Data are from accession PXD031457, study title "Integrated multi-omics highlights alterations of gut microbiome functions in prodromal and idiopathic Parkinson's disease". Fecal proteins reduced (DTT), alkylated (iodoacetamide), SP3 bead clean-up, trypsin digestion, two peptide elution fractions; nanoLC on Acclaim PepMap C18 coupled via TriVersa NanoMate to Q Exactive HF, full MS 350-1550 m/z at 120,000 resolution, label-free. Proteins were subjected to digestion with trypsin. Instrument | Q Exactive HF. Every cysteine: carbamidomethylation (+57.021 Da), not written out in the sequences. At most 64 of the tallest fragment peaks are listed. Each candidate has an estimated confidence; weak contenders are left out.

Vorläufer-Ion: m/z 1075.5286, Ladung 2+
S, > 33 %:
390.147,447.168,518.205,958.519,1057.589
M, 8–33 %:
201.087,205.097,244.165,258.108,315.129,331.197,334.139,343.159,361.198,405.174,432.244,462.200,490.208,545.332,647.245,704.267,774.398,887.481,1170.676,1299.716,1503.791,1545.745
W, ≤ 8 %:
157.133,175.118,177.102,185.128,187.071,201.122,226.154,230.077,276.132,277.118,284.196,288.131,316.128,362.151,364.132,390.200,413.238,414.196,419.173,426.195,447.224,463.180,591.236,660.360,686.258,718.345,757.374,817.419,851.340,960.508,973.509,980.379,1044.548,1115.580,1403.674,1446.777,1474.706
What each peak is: 157.133 AI-CO internal, 177.102 FG-CO internal, 185.128 AI internal, 187.071 EG internal, 201.087 AE internal, 205.097 FG internal, 226.154 y2-H2O, 230.077 ND internal, 244.165 y2, 258.108 GAE internal, 276.132 FGA internal, 277.118 FE internal, 284.196 IVA internal, 315.129 GAEG internal, 316.128 EGF-H2O internal, 331.197 y3, 334.139 EGF internal, 343.159 IND internal, 362.151 a3, 390.147 b3, 390.200 FEI internal, 405.174 FGAE internal, 413.238 EIVA internal, 414.196 AIND internal, 419.173 a4, 432.244 y4, 447.168 b4, 447.224 GFEI internal, 463.180 EGFE internal, 490.208 a5, 518.205 b5, 545.332 y5, 647.245 b6, 660.360 y6, 686.258 b7-H2O, 704.267 b7, 757.374 y7-NH3, 774.398 y7, 851.340 b8, 887.481 y8, 958.519 y9, 980.379 b9, 1057.589 y10, 1170.676 y11, 1299.716 y12, 1446.777 y13, 1503.791 y14
Proposed sequence: (-17.03)-QMFGAEGFEIVAINDLTSPK
ID confidence: 99%
Calculated monoisotopic mass: 2149.0402 Da
Precursor mass error: +1.2 ppm
Backbone bonds with an ion: 16 of 19
Observed mass: 2149.043 Da